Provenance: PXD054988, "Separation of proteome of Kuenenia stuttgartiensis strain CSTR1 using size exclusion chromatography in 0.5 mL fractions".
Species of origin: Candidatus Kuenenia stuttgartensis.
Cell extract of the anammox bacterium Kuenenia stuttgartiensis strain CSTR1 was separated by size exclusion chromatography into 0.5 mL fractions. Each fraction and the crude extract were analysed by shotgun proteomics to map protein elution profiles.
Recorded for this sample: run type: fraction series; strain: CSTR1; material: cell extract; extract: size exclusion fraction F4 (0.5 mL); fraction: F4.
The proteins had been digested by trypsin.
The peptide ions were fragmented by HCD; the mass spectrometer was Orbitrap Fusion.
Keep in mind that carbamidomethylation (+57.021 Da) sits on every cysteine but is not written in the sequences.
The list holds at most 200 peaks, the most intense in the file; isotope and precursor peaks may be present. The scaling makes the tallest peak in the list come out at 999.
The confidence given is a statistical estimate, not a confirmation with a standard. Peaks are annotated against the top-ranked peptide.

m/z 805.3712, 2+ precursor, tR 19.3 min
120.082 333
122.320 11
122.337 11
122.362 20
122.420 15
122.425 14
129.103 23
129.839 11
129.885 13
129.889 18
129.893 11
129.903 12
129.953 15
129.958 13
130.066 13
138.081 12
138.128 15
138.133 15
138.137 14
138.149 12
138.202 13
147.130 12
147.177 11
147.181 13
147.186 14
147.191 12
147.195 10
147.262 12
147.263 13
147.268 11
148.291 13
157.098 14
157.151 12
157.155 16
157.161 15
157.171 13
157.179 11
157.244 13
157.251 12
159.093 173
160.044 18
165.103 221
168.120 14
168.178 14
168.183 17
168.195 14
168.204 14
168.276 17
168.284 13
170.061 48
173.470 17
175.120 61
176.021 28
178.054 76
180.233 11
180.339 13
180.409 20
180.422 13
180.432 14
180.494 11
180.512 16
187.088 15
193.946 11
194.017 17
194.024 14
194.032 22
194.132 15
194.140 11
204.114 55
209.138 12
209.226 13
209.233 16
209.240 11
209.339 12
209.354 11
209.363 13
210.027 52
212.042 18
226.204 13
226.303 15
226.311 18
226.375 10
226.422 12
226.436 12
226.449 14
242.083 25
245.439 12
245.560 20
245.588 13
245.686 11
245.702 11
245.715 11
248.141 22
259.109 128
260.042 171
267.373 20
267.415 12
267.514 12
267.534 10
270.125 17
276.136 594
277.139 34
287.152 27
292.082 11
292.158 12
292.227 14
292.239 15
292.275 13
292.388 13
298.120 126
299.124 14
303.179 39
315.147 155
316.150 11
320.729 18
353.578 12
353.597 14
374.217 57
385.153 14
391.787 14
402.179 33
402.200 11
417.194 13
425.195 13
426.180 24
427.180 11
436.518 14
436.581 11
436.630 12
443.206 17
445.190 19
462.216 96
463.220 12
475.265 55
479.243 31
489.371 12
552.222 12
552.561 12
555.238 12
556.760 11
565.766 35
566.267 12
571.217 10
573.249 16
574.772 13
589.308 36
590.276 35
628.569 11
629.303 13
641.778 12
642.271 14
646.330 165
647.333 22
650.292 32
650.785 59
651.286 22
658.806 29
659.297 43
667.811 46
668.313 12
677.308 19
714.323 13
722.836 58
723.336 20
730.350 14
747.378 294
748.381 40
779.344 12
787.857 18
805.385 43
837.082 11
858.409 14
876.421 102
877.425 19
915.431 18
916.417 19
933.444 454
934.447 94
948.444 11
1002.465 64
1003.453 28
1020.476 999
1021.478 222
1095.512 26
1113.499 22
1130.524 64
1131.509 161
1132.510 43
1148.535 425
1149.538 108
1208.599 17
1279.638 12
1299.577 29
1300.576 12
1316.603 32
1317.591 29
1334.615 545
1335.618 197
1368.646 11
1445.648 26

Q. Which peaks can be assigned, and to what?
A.
mz,ion
175.120,y1 +R
303.179,y2 +Q
374.217,y3 +A
475.265,y4 +T
589.308,y5 +N
646.330,y6 +G
747.378,y7 +T
876.421,y8 +E
933.444,y9 +G
1020.476,y10 +S
1148.535,y11 +Q
574.772,y11^2+
1334.615,y12 +W
667.811,y12^2+
276.136,b2 +FQ
462.216,b3 +W
590.276,b4 +Q
677.308,b5 +S
629.303,y6-NH3
730.350,y7-NH3
858.409,y8-H2O
915.431,y9-H2O
916.417,y9-NH3
1002.465,y10-H2O
1003.453,y10-NH3
1130.524,y11-H2O
1131.509,y11-NH3
565.766,y11-H2O^2+
1316.603,y12-H2O
658.806,y12-H2O^2+
1445.648,y13-NH3
722.836,y13-H2O^2+
259.109,b2-NH3
445.190,b3-NH3
573.249,b4-NH3
659.297,b5-H2O
248.141,a2
287.152,internal QW-CO
315.147,internal QW
402.179,internal WQS
443.206,internal QWQ
120.082,immonium F
159.093,immonium W
277.139,b2 M+1
316.150,internal QW M+1
463.220,b3 M+1
566.267,y11-H2O^2+ M+1
647.333,y6 M+1
668.313,y12^2+ M+1
723.336,y13-H2O^2+ M+1
748.381,y7 M+1
877.425,y8 M+1
934.447,y9 M+1
1021.478,y10 M+1
1132.510,y11-NH3 M+1
1149.538,y11 M+1
1335.618,y12 M+1

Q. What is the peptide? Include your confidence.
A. FQWQSGETGNTAQR
Certainty: 99%
Other contenders: none close

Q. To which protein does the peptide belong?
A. Large ribosomal subunit protein uL29 (rpmC, Q1Q149, Kuenenia stuttgartiensis), residues 30 to 43.